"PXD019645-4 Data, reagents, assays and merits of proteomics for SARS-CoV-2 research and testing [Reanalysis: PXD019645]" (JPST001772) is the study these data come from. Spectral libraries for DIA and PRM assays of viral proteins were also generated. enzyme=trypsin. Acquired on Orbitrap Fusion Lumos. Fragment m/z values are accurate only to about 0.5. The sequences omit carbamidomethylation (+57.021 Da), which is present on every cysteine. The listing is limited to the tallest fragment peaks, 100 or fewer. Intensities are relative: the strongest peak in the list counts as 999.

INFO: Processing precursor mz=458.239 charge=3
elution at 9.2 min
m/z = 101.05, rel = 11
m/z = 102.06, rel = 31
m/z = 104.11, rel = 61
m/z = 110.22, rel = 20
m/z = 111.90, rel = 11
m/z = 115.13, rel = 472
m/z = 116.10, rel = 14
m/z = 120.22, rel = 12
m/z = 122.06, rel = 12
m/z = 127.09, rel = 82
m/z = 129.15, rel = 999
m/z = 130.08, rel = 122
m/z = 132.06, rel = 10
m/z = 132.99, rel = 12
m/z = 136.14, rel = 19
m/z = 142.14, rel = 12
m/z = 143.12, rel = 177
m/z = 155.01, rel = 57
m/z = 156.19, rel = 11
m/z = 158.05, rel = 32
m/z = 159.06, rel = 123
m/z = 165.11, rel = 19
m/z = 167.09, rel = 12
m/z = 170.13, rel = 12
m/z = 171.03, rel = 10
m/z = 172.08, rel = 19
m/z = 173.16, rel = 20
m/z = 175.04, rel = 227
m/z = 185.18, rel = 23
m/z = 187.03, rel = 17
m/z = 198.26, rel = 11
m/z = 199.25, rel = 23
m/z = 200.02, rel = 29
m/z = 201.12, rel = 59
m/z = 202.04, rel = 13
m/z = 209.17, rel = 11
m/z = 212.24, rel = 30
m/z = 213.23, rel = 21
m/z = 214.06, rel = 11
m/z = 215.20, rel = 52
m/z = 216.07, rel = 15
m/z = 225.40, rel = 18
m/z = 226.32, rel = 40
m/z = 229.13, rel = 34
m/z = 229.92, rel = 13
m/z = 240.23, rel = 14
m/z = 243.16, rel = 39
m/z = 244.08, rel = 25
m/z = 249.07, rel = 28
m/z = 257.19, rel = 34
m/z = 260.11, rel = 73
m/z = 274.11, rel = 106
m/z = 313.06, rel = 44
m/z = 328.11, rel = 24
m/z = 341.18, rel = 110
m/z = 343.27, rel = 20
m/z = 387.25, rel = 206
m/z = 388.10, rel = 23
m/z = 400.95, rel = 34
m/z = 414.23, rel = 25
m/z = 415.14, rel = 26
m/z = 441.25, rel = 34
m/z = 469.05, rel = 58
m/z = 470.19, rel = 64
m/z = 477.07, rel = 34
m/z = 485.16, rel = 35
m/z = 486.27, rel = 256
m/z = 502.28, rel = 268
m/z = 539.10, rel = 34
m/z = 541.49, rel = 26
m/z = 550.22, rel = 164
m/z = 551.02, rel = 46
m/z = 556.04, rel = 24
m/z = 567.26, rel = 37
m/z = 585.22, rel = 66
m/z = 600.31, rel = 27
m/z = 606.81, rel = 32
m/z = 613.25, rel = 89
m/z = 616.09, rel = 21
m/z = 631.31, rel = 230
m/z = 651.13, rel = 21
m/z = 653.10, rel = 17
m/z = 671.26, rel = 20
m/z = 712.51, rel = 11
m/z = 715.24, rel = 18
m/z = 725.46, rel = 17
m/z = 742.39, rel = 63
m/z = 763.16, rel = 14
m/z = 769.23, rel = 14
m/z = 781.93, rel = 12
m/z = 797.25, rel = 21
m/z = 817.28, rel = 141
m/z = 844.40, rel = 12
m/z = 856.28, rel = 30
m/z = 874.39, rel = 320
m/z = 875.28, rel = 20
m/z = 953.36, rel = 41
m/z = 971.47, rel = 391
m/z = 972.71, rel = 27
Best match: AAMKPGWEDLVR
ID confidence: firm
Modified residues: none
Chemical formula: C61H97N17O17S
Calculated monoisotopic mass: 1371.6969 Da
Intensity explained: 51%
Backbone bonds with an ion: 8 of 11
Measured neutral mass: 1371.695 Da
Residues the ladder does not order: M3-K4, L10-V11
Ion assignments:
* 175.04 = y1
* 387.25 = y3
* 502.28 = y4
* 631.31 = y5
* 817.28 = y6
* 874.39 = y7
* 971.47 = y8
* 486.27 = y8 2+
* 143.12 = b2
* 742.39 = b7
* 158.05 = y1-NH3
* 257.19 = y2-NH3
* 613.25 = y5-H2O
* 115.13 = a2
* 274.11 = b3 or y2
* 550.22 = b10 2+ or y9 2+
* 104.11 = immonium M
* 159.06 = immonium W
* 388.10 = y3 isotope
* 875.28 = y7 isotope